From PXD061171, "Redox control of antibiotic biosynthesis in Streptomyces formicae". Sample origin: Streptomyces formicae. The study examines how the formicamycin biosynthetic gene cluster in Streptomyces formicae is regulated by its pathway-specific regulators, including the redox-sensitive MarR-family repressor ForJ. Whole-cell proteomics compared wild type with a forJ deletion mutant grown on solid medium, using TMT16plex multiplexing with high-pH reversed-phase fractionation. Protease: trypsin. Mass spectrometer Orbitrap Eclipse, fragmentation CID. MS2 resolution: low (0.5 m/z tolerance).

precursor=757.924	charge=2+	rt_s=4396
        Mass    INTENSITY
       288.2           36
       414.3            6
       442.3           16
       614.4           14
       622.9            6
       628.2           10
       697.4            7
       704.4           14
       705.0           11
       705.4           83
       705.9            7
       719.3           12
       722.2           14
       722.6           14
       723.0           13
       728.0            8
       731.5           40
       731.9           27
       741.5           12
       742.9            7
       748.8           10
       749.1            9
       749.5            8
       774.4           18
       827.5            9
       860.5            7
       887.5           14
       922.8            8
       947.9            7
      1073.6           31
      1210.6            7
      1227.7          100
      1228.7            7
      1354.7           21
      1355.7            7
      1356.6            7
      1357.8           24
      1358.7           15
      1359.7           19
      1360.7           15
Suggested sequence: [TMTpro]-HWLGSLNDLR (0.90)
Modifications: a TMTpro tag on the N-terminus | Theoretical neutral mass: 1513.8326 Da | Explained intensity: 40% | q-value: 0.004 | Protein: Uncharacterized protein (KY5_3055c, A0A291Q9C2) | Residues: 142-151 | Organism: Streptomyces formicae | Measured neutral mass: 1513.833 Da
Fragment assignments:
  288.2 y2
  774.4 y7
  887.5 y8
  1073.6 y9
  442.3 b1
  628.2 b2
  741.5 b3
  1227.7 b8
  614.4 b8^2+
  1210.6 b8-17
  414.3 a1
  748.8 prec-18^2+
  1228.7 b8 isotope